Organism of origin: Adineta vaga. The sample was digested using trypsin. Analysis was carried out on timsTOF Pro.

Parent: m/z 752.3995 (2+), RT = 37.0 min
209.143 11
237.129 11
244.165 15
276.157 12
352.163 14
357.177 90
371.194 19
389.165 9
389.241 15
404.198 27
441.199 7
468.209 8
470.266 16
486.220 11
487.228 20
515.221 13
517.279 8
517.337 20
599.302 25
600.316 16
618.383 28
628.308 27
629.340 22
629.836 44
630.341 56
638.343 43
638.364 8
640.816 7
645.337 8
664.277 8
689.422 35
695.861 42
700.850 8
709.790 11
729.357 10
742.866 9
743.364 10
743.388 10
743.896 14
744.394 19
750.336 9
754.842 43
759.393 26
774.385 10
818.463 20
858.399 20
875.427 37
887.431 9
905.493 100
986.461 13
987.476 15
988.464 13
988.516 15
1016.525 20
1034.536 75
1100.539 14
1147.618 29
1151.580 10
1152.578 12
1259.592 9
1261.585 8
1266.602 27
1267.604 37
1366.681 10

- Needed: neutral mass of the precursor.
  Result 1502.784 Da; calc: (m/z − 1.00728) × 2.

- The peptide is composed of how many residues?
  It has 13 residues.

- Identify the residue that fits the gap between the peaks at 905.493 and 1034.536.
  The difference is 129.043, which corresponds to glutamate (E), residue mass 129.043.

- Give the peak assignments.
  276.157 → y2
389.241 → y3
517.337 → y4
618.383 → y5
689.422 → y6
818.463 → y7
905.493 → y8
1034.536 → y9
1147.618 → y10
638.343 → y11 2+
695.861 → y12 2+
357.177 → b3
470.266 → b4
599.302 → b5
987.476 → b9
1016.525 → y9-H2O
629.340 → y11-H2O 2+
629.836 → y11-NH3 2+
743.388 → precursor-H2O 2+
743.896 → precursor-NH3 2+
371.194 → QLE internal
389.165 → SEAT internal
486.220 → DQLE internal
630.341 → y11-NH3 2+ iso1
744.394 → precursor-NH3 2+ iso1

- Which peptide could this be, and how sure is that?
  LDQLESEATKLEK (near certain, 99%)
Probable co-eluting peptide: HVDYITEQIC[Carbamidomethyl]PK (2+), giving y2 244.165, b3 352.163, y3 404.198, y4 517.279, b5 628.308, y5 645.337, b6 729.357, y6 774.385, b7 858.399, y7 875.427, b8 986.461, y8 988.516, y9 1151.580, y10 1266.602